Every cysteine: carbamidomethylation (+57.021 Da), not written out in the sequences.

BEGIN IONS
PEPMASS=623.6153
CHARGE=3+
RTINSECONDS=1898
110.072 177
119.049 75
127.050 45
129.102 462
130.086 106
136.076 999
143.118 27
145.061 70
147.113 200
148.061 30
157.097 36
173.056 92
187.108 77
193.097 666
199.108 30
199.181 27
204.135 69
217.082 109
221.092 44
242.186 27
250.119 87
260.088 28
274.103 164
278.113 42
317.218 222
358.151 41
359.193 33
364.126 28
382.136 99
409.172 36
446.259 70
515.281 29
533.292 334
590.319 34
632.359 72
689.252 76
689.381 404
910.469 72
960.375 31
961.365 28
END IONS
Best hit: no peptide assigned
Neutral mass: 1867.824 Da

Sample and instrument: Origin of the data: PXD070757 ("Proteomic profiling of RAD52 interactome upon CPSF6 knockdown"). Organism(s): Homo sapiens. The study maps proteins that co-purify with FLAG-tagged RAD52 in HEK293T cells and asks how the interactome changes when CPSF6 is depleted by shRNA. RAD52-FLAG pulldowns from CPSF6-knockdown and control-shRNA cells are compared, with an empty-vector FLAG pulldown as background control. Sample details: strain: HEK293T; material: cells; genotype: control shRNA; treatment: RAD52-FLAG bait; extract: anti-FLAG immunoprecipitation. Protein cleavage by trypsin. Instrument: Q Exactive, HCD.